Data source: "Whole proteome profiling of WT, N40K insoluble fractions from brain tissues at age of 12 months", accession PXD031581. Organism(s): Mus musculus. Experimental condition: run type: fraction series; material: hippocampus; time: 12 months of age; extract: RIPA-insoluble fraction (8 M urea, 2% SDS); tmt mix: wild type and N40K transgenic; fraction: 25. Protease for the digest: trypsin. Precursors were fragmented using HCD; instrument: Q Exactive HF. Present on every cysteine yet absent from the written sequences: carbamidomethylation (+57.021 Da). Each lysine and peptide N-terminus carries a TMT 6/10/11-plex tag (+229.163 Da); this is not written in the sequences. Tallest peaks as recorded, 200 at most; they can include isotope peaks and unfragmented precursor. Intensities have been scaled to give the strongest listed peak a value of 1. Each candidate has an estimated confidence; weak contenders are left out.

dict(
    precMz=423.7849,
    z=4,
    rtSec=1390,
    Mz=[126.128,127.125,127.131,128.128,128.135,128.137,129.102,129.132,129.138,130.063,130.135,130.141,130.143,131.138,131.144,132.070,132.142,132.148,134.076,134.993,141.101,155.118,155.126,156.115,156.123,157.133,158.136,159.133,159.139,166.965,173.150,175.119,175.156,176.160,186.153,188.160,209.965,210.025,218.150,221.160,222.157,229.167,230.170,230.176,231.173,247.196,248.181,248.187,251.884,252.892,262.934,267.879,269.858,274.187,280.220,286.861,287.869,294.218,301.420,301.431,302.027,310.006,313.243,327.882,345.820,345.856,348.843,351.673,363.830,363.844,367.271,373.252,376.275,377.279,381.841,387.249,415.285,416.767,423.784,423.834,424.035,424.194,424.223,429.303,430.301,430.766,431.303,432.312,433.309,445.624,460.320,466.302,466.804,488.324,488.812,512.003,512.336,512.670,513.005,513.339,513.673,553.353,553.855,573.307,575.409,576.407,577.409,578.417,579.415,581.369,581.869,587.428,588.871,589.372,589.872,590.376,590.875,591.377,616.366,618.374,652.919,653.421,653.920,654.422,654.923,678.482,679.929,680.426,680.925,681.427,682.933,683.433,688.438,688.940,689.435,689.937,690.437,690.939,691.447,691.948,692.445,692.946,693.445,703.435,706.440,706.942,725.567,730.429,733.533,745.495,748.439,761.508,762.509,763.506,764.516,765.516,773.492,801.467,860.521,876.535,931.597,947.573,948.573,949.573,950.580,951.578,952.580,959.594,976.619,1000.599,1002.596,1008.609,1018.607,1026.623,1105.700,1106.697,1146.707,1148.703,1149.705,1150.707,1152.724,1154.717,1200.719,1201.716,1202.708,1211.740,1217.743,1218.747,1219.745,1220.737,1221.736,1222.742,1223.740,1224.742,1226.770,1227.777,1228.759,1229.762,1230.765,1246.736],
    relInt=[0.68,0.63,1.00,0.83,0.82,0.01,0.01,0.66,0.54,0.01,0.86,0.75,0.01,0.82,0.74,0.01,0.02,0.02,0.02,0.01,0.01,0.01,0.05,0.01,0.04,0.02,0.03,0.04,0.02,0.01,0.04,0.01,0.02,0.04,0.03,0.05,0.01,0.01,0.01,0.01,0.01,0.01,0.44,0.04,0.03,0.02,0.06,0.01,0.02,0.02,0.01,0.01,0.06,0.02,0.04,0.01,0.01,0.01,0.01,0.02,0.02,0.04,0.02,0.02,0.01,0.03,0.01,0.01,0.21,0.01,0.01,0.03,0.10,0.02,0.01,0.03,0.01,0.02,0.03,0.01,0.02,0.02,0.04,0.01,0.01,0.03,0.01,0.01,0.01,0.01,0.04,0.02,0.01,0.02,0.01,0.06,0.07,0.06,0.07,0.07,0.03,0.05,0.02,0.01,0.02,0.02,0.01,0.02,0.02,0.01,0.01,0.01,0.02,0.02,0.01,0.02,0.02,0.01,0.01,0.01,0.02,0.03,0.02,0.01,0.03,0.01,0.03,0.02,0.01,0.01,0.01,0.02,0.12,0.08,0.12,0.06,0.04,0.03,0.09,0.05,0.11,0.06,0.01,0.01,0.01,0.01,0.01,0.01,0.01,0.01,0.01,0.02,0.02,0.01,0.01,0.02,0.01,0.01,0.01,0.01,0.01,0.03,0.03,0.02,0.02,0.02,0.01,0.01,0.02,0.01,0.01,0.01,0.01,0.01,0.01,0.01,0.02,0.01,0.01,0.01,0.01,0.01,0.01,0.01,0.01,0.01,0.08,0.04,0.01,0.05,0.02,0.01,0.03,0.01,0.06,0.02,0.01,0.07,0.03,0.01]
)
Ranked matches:
1) KGESVKK (confidence 0.90)
Matched intensity: 70%; Backbone bonds with an ion: 5 of 6; Protein: Poly(rC)-binding protein 2 (Pcbp2, Q61990); Species: Mus musculus; Neutral mass: 1691.110 Da; Residues whose order the peaks leave open: G2-E3
Peak assignments:
  127.131 reporter
  130.135 reporter
  128.128 reporter
  131.138 reporter
  128.135 reporter
  130.141 reporter
  131.144 reporter
  126.128 reporter
  129.132 reporter
  127.125 reporter
  129.138 reporter
  230.170 whole tag
  376.275 y1
  553.353 y6^2
  460.320 y4^2
  423.784 precursor^4
  387.249 b3^2
  231.173 whole tag isotope
  430.766 b4^2
  424.035 precursor^4 isotope
  132.142 reporter isotope
  553.855 y6^2 isotope
  132.148 reporter isotope
  377.279 y1 isotope
  1105.700 y6
  128.137 reporter
  587.428 b1
  959.594 b5
  294.218 b1^2
  860.521 b4
  745.495 a3
  931.597 a5
  733.533 y2
  367.271 y2^2
  130.143 reporter
  773.492 b3
  1106.697 y6 isotope